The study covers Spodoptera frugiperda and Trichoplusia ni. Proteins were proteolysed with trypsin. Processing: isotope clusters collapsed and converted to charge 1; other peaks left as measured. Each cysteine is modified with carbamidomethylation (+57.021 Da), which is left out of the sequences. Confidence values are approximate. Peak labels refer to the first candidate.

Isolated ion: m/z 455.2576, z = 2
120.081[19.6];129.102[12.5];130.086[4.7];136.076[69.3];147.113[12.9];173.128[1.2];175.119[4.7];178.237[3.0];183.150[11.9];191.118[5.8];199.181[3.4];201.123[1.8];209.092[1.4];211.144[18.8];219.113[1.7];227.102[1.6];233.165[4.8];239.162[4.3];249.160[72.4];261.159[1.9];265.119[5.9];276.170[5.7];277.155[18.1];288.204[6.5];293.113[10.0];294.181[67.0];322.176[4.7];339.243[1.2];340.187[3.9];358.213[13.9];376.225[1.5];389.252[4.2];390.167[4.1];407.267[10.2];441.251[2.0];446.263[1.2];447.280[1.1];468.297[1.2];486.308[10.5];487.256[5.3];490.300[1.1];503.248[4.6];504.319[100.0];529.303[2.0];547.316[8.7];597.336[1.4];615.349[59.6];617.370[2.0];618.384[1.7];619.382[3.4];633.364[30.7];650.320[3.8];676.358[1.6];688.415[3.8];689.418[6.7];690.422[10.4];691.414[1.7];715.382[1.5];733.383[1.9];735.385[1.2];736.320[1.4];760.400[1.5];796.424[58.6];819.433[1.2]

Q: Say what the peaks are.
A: 147.113 y1 +K, 294.181 y2 +F, 407.267 y3 +L, 504.319 y4 +P, 633.364 y5 +E, 796.424 y6 +Y, 277.155 b2 +LY, 503.248 b4 +EP, 129.102 y1-H2O, 130.086 y1-NH3, 276.170 y2-H2O, 389.252 y3-H2O, 486.308 y4-H2O, 615.349 y5-H2O, 249.160 a2, 183.150 internal PL-CO, 209.092 internal EP-H2O, 211.144 internal PL, 227.102 internal EP, 233.165 internal LF-CO, 261.159 internal LF, 265.119 internal YE-CO, 293.113 internal YE, 322.176 internal EPL-H2O, 340.187 internal EPL, 358.213 internal PLF, 390.167 internal YEP, 487.256 internal EPLF, 120.081 imm. F, 136.076 imm. Y

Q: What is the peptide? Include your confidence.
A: LYEPLFK - 0.99

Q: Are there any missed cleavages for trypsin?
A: None were missed.

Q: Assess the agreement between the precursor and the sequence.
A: Using the theoretical m/z of 455.2577, one obtains an error of -0.1 ppm.

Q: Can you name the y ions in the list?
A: y1, y2, y3, y4, y5 and y6.